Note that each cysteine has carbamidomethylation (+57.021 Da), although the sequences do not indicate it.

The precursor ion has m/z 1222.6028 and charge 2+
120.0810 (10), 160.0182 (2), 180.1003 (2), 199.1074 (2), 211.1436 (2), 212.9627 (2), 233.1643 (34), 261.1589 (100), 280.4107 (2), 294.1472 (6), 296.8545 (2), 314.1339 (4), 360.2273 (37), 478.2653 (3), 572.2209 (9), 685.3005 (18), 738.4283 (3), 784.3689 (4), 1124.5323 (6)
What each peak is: {"y2": 294.1472, "y4": 478.2653, "b2": 261.1589, "b3": 360.2273, "y10-64": 1124.5323, "a2": 233.1643, "internal-PT": 199.1074, "internal-IP": 211.1436, "internal-PTD": 314.1339, "internal-PTDEE": 572.2209, "internal-PTDEEL": 685.3005, "imm. F": 120.0810}
Likeliest peptide: IFVIPTDEELVMTEDAYALM(+15.99)K
Match probability: 60%
Close rivals: n/a

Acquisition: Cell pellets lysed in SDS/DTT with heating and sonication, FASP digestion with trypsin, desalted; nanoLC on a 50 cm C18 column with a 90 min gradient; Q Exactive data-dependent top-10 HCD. Recorded for this sample: material: cell pellet. Digestion: trypsin. Acquisition was done on Q Exactive.